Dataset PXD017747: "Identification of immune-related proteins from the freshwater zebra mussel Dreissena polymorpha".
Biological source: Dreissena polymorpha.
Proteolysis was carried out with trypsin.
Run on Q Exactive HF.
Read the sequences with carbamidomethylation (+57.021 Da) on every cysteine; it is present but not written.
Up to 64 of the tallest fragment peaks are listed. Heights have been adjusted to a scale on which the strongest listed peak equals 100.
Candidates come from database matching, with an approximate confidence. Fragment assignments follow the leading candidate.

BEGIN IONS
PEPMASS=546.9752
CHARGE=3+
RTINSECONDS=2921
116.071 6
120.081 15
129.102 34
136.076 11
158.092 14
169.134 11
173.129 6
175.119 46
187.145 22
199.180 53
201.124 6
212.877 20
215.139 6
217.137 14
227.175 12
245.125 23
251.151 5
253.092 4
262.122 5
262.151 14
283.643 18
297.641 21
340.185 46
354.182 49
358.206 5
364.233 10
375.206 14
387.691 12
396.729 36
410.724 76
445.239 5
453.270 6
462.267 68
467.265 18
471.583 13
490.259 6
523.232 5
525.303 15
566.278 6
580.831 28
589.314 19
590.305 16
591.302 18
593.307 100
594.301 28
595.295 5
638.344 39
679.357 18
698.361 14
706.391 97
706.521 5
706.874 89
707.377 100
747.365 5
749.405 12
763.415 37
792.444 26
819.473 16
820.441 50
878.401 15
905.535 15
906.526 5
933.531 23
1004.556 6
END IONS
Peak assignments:
- y1 +R, 175.12
- y2 +S, 262.15
- y4 +SL, 462.27
- y5 +M, 593.31
- y6 +L, 706.39
- y7 +I, 819.47
- y9 +NA, 1004.56
- y10²⁺ +R, 580.83
- y11²⁺ +D, 638.34
- y12²⁺ +H, 706.87
- y12³⁺, 471.58
- y13²⁺ +L, 763.42
- b2 +IL, 227.18
- b3 +H, 364.23
- b6 +DRN, 749.41
- b6²⁺, 375.21
- b7 +A, 820.44
- b7²⁺, 410.72
- b8 +I, 933.53
- b8²⁺, 467.27
- y1-NH3, 158.09
- y2-NH3, 245.13
- y3-NH3, 358.21
- y4-NH3, 445.24
- y12-NH3²⁺, 698.36
- a2, 199.18
- a7, 792.44
- a8, 905.54
- int SL-CO, 173.13
- int SL, 201.12
- int LH, 251.15
- int HD, 253.09
- int HDRN, 523.23
- y12²⁺ M+1, 707.38
Likeliest peptide: ILHDRNAILMSLSR
How sure: high, 99%
Mass error: +0.1 ppm
Cleavages seen: 12 of 13
From protein: Uncharacterized protein (DPMN_171593, A0A9D4E1G3)
Protein positions: 82-95
Protein's organism: Dreissena polymorpha
Observed mass: 1637.904 Da